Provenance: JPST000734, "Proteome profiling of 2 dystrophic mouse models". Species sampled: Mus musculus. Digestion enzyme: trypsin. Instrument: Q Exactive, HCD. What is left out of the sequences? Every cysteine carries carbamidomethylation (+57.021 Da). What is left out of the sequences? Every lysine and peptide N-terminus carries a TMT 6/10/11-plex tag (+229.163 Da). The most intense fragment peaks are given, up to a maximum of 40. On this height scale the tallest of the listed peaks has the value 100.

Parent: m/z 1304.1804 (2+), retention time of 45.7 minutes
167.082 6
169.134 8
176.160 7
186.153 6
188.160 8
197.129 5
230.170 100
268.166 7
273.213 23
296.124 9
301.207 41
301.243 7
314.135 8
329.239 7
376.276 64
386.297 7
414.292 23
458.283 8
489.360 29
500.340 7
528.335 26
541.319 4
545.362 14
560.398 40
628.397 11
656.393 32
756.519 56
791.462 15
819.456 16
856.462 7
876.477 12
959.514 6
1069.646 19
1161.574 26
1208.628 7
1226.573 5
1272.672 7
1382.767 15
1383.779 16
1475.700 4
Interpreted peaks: int PV-28 = 169.134, int PV = 197.129, cleaved tag = 230.170, int PVA = 268.166, a1 = 273.213, int PSE-18 = 296.124, b1 = 301.207, int PSE = 314.135, y1 = 376.276, a2 = 386.297, b2 = 414.292, y2 = 489.360, a3 = 500.340, b3 = 528.335, y3 = 560.398, a4 = 628.397, b4 = 656.393, y5 = 756.519, a5 = 791.462, b5 = 819.456, b6 = 876.477, b7-64 = 959.514, y8 = 1069.646, b9-64 = 1161.574, y11 = 1382.767, y11 isotope = 1383.779
Potential peptides:
1) ALNQYGM(ox)SDPSEPSEPVALK	0.99
Calculated mass: 2606.3304 Da
Error: +6.1 ppm
Matched intensity: 86%
From protein: Myomesin-3 (Myom3, A2ABU4)
Residues: 578-597
Species: Mus musculus
Observed mass: 2606.346 Da